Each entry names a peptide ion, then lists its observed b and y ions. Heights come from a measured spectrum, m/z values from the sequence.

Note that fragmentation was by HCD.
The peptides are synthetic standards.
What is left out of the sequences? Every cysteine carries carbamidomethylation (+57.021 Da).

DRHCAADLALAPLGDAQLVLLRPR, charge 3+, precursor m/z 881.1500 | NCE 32
```text
(175.119, 9) = y1+
(272.135, 15) = b2+
(272.172, 23) = y2+
(327.724, 5) = y5++
(409.194, 3) = b3+
(413.667, 23) = b7++
(428.273, 3) = y3+
(433.800, 3) = y7++
(470.209, 35) = b8++
(497.830, 4) = y8++
(505.727, 75) = b9++
(533.348, 100) = y9++
(541.357, 4) = y4+
(562.269, 24) = b10++
(597.788, 16) = b11++
(619.372, 4) = y11++
(646.314, 3) = b12++
(654.441, 9) = y5+
(711.299, 5) = b6+
(724.441, 44) = y13++
(753.509, 10) = y6+
(759.959, 19) = y14++
(816.501, 7) = y15++
(824.399, 5) = b16++
(826.326, 42) = b7+
(852.020, 7) = y16++
(866.593, 5) = y7+
(888.428, 8) = b17++
(908.562, 51) = y17++
(939.410, 6) = b8+
(944.970, 5) = b18++
(966.075, 7) = y18++
(994.652, 4) = y8+
(1001.594, 6) = y19++
(1010.447, 15) = b9+
(1037.113, 11) = y20++
(1065.689, 8) = y9+
(1117.128, 11) = y21++
(1123.531, 16) = b10+
(1180.716, 4) = y10+
(1185.657, 33) = y22++
(1194.568, 40) = b11+
(1234.166, 3) = b23++
(1237.738, 9) = y11+
(1447.874, 15) = y13+
(1461.727, 3) = b14+
(1518.911, 3) = y14+
(1576.754, 19) = b15+
```

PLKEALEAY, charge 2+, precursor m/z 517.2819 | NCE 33
```text
(182.081, 100) = y1+
(211.144, 8) = b2+
(253.118, 35) = y2+
(326.705, 4) = b6++
(339.239, 9) = b3+
(382.161, 1) = y3+
(391.226, 7) = b7++
(426.745, 11) = b8++
(468.282, 8) = b4+
(539.319, 17) = b5+
(652.403, 18) = b6+
(781.445, 22) = b7+
(823.420, 10) = y7+
(852.483, 18) = b8+
(936.504, 5) = y8+
```

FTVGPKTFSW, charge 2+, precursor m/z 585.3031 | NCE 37
```text
(205.097, 100) = y1+
(249.123, 47) = b2+
(292.129, 57) = y2+
(366.208, 7) = b7++
(383.200, 3) = y6++
(405.213, 10) = b4+
(439.198, 2) = y3+
(630.361, 17) = b6+
(668.340, 6) = y5+
(731.409, 12) = b7+
(765.393, 28) = y6+
(822.414, 36) = y7+
(878.477, 6) = b8+
(921.483, 18) = y8+
(965.509, 7) = b9+
(1022.531, 5) = y9+
```

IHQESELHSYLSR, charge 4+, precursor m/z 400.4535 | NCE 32
```text
(175.119, 19) = y1+
(251.150, 74) = b2+
(254.629, 2) = b4++
(262.151, 50) = y2+
(298.145, 2) = b5++
(375.235, 29) = y3+
(379.209, 31) = b3+
(381.698, 47) = y6++
(438.240, 12) = y7++
(450.221, 1) = y11+++
(487.738, 3) = b8++
(495.908, 5) = y12+++
(502.762, 5) = y8++
(508.251, 11) = b4+
(531.254, 2) = b9++
(538.298, 29) = y4+
(546.278, 7) = y9++
(595.283, 3) = b5+
(625.330, 100) = y5+
(724.326, 6) = b6+
(762.389, 21) = y6+
(837.410, 2) = b7+
(875.473, 3) = y7+
```

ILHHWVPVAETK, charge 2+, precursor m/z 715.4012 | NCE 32
```text
(147.113, 21) = y1+
(248.160, 53) = y2+
(364.234, 73) = b3+
(442.250, 12) = b7++
(448.240, 26) = y4+
(501.293, 21) = b4+
(527.303, 8) = b9++
(533.788, 47) = y9++
(591.825, 7) = b10++
(602.317, 57) = y10++
(644.361, 100) = y6+
(687.373, 23) = b5+
(743.430, 28) = y7+
(786.441, 62) = b6+
(929.509, 66) = y8+
(982.562, 9) = b8+
(1053.599, 7) = b9+
(1066.568, 53) = y9+
(1182.642, 14) = b10+
```

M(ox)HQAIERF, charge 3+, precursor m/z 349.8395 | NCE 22
```text
(166.086, 3) = y1+
(207.084, 2) = b3++
(242.602, 4) = b4++
(282.661, 4) = y4++
(285.102, 9) = b2+
(322.187, 9) = y2+
(413.160, 18) = b3+
(450.738, 4) = y7++
(451.230, 100) = y3+
(484.197, 42) = b4+
(564.314, 22) = y4+
(597.281, 1) = b5+
(635.351, 2) = y5+
```